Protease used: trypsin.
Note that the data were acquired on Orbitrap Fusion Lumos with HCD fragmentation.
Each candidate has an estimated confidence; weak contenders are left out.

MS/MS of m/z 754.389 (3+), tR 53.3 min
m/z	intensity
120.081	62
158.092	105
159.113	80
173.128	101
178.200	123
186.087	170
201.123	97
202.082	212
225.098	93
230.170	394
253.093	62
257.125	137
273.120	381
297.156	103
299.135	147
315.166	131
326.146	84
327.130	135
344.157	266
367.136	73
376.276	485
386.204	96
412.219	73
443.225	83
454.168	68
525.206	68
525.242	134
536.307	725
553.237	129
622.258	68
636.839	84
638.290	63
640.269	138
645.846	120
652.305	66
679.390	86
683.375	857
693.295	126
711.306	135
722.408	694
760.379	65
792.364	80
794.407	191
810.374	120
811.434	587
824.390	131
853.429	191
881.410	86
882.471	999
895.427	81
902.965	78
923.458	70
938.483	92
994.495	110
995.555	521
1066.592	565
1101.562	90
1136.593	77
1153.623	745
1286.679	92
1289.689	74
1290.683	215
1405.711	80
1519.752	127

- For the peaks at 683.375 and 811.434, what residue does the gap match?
  Between the peaks lies a gap of 128.059, matching glutamine (Q), for which the residue mass is 128.059.

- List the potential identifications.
  ISNAAVSVNDHSALAQFC[Carbamidomethyl]K[TMT6plex] - high

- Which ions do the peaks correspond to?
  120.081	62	F immonium
158.092	105	int(NA-CO)
159.113	80	unassigned
173.128	101	a2
178.200	123	unassigned
186.087	170	int(NA)
201.123	97	b2
202.082	212	int(SN)
225.098	93	int(HS)
230.170	394	intact tag
253.093	62	int(DH)
257.125	137	int(NAA)
273.120	381	int(SNA)
297.156	103	b3-H2O
299.135	147	unassigned
315.166	131	b3
326.146	84	unassigned
327.130	135	unassigned
344.157	266	int(SNAA)
367.136	73	int(NDH)
376.276	485	y1
386.204	96	b4
412.219	73	unassigned
443.225	83	unassigned
454.168	68	int(NDHS)
525.206	68	unassigned
525.242	134	unassigned
536.307	725	y2
553.237	129	unassigned
622.258	68	unassigned
636.839	84	y9-H2O++
638.290	63	unassigned
640.269	138	unassigned
645.846	120	y9++
652.305	66	unassigned
679.390	86	unassigned
683.375	857	y3
693.295	126	unassigned
711.306	135	unassigned
722.408	694	unassigned
760.379	65	y11++
792.364	80	unassigned
794.407	191	y4-NH3
810.374	120	unassigned
811.434	587	y4
824.390	131	unassigned
853.429	191	y13++
881.410	86	unassigned
882.471	999	y5
895.427	81	unassigned
902.965	78	y14++
923.458	70	unassigned
938.483	92	y15++
994.495	110	unassigned
995.555	521	y6
1066.592	565	y7
1101.562	90	unassigned
1136.593	77	y8-NH3
1153.623	745	y8
1286.679	92	unassigned
1289.689	74	unassigned
1290.683	215	y9
1405.711	80	y10
1519.752	127	y11

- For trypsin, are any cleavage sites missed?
  No site was missed.

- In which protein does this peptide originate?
  Trifunctional purine biosynthetic protein adenosine-3 (Gart, Q64737), residues 45 to 63.

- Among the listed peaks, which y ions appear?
  y1, y2, y3, y4, y5, y6, y7, y8, y9, y10, y11, y13, y14 and y15.